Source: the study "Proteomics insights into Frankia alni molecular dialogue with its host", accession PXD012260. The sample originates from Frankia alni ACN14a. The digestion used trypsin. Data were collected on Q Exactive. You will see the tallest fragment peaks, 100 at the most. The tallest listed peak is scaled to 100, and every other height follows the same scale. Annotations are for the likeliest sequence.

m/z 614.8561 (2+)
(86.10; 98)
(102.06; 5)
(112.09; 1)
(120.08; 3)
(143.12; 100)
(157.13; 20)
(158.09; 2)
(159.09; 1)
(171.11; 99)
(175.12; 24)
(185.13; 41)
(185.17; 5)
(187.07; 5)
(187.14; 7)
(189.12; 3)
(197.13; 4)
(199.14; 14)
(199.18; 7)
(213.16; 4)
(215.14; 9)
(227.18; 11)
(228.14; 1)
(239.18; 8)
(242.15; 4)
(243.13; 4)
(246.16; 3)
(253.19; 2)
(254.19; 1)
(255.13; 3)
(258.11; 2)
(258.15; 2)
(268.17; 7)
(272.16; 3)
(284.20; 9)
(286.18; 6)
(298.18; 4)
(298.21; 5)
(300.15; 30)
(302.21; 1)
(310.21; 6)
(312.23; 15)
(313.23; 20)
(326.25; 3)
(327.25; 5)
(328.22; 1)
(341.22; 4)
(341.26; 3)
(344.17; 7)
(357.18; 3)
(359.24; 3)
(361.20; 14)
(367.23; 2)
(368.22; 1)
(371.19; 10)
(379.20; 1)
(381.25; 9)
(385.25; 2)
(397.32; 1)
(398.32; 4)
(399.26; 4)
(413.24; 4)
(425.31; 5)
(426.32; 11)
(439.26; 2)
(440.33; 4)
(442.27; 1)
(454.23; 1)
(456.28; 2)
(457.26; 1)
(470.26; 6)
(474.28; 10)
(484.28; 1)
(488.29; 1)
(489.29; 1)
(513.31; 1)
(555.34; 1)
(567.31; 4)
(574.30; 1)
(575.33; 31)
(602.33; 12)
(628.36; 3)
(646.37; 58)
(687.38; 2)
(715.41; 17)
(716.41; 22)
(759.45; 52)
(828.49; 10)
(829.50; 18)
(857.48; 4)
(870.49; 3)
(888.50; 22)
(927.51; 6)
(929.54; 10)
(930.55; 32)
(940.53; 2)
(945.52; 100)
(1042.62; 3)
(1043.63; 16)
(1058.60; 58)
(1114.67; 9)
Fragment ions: 175.12 is y1 +R | 361.20 is y2 +W | 474.28 is y3 +I | 575.33 is y4 +T | 646.37 is y5 +A | 759.45 is y6 +L | 888.50 is y7 +E | 945.52 is y8 +G | 1058.60 is y9 +L | 171.11 is b2 +AV | 284.20 is b3 +L | 341.22 is b4 +G | 470.26 is b5 +E | 158.09 is y1-NH3 | 344.17 is y2-NH3 | 457.26 is y3-NH3 | 628.36 is y5-H2O | 870.49 is y7-H2O | 927.51 is y8-H2O | 143.12 is a2 | 442.27 is a5 | 185.17 is int(VL-CO) | 187.07 is int(GE) | 187.14 is int(TI-CO) | 197.13 is int(TI-H2O) | 213.16 is int(VL) | 215.14 is int(TI) | 243.13 is int(EL) | 268.17 is int(LAT-H2O) | 286.18 is int(LAT) | 300.15 is int(LGE) | 371.19 is int(GELA) | 413.24 is int(LGEL) | 86.10 is imm(L/I) | 102.06 is imm(E) | 112.09 is imm(R-NH3) | 159.09 is imm(W)
Interpretation: AVLGELATIWR
P(correct): 99%
Error: +0.1 ppm
Explained intensity: 66%
Protein match: NADH dehydrogenase/NAD(P)H nitroreductase (FRAAL2428, Q0RN18)
Order not fixed by the main ion series: A1-V2
Another precursor seems to contribute: IALTLLNELAR (2+, m/z 613.88): 185.13 is b2 | 246.16 is y2 | 298.21 is b3 | 359.24 is y3 | 399.26 is b4 | 488.29 is y4 | 602.33 is y5 | 715.41 is y6 | 828.49 is y7 | 929.54 is y8 | 1042.62 is y9